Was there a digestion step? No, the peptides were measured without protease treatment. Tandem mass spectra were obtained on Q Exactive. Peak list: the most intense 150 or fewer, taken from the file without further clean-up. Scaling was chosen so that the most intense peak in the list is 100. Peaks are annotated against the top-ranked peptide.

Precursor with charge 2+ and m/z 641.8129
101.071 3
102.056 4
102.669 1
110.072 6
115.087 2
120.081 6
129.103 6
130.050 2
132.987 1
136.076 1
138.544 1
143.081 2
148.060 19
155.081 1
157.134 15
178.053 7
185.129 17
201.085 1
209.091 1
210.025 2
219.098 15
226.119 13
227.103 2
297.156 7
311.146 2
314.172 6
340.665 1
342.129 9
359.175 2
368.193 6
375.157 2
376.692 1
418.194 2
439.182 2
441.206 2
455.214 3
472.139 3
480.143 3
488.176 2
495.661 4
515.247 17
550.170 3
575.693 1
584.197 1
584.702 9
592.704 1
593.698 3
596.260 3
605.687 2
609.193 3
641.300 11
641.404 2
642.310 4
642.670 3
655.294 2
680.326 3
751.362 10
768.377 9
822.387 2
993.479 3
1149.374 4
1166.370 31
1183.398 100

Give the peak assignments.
{"101.071": "imm(Q)", "102.056": "imm(E)", "130.050": "y1-H2O", "148.060": "y1", "157.134": "a2", "185.129": "b2", "201.085": "y2-H2O", "219.098": "y2", "297.156": "int PQA", "314.172": "b3", "342.129": "int PED", "368.193": "int PQAA", "418.194": "y4", "455.214": "int PEDL", "515.247": "y5", "655.294": "b6", "680.326": "int PEDLPQ", "768.377": "b7"}

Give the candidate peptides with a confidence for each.
1. ALEPEDLPQAAE [99%]